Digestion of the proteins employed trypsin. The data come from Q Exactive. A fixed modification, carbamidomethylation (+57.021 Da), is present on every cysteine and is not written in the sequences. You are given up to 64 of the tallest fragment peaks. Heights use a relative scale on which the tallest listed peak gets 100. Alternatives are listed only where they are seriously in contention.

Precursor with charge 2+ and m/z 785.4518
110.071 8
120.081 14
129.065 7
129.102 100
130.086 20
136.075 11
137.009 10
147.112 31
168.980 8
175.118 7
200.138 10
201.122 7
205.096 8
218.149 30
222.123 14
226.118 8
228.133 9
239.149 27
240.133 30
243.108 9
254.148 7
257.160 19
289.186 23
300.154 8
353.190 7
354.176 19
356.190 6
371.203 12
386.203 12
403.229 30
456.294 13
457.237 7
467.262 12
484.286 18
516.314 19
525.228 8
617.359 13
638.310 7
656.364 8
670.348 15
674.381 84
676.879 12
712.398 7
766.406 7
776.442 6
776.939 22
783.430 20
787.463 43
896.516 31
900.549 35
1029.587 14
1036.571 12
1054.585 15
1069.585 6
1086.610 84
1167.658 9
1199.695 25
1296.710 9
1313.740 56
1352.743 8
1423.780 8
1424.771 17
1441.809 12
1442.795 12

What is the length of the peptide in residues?
It has 15 residues.

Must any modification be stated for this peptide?
Negative.

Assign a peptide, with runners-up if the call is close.
KQNLGELIGTLNAAK (prob. 0.99)

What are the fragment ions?
147.11 is y1; 218.15 is y2; 289.19 is y3; 403.23 is y4; 516.31 is y5; 617.36 is y6; 674.38 is y7; 787.46 is y8; 900.55 is y9; 1029.59 is y10; 1086.61 is y11; 1199.70 is y12; 1313.74 is y13; 257.16 is b2; 371.20 is b3; 484.29 is b4; 670.35 is b6; 783.43 is b7; 896.52 is b8; 1054.59 is b10; 1352.74 is b13; 676.88 is b13++; 1423.78 is b14; 712.40 is b14++; 129.10 is y1-H2O; 130.09 is y1-NH3; 200.14 is y2-H2O; 201.12 is y2-NH3; 386.20 is y4-NH3; 656.36 is y7-H2O; 1069.59 is y11-NH3; 1296.71 is y13-NH3; 1424.77 is y14-NH3; 239.15 is b2-H2O; 240.13 is b2-NH3; 353.19 is b3-H2O; 354.18 is b3-NH3; 467.26 is b4-NH3; 766.41 is b7-NH3; 1036.57 is b10-H2O; 456.29 is a4; 776.44 is parent-H2O++; 776.94 is parent-NH3++; 228.13 is internal-NL; 243.11 is internal-QN; 300.15 is internal-LGE; 356.19 is internal-QNL

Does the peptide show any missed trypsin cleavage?
1, after K1.

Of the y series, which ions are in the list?
y1, y2, y3, y4, y5, y6, y7, y8, y9, y10, y11, y12 and y13.